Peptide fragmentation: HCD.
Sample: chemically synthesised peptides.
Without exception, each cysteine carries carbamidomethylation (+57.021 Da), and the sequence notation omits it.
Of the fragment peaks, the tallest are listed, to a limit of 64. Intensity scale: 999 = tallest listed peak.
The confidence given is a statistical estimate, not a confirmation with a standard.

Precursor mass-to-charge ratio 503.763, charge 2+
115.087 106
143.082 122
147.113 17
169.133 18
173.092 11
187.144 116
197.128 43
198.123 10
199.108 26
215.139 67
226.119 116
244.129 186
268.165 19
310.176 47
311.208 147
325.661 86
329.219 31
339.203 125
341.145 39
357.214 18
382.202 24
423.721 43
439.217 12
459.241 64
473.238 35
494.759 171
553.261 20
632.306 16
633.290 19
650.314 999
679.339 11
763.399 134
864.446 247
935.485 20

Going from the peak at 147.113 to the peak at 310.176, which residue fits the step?
Measured gap 163.063 versus residue mass 163.063: a match to tyrosine (Y).

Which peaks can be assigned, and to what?
147.113 [y1+ +K], 310.176 [y2+ +Y], 439.217 [y3+ +E], 553.261 [y4+ +N], 650.314 [y5+ +P], 325.661 [y5++], 763.399 [y6+ +L], 382.202 [y6++], 864.446 [y7+ +T], 935.485 [y8+ +A], 143.082 [b2+ +AA], 244.129 [b3+ +T], 357.214 [b4+ +L], 632.306 [y5-H2O+], 633.290 [y5-NH3+], 423.721 [y7-H2O++], 459.241 [y8-H2O++], 226.119 [b3-H2O+], 339.203 [b4-H2O+], 679.339 [b7-H2O+], 115.087 [a2+], 329.219 [a4+], 494.759 [p-H2O++], 173.092 [internal-AT], 187.144 [internal-TL-CO], 197.128 [internal-TL-H2O], 215.139 [internal-TL], 341.145 [internal-PNE]

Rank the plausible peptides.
{"AATLPNEYK": "99%"}

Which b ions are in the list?
b2, b3 and b4.

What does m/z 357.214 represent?
Identity of m/z 357.214: b4+ - the first 4 residues (AATL), charge 1+.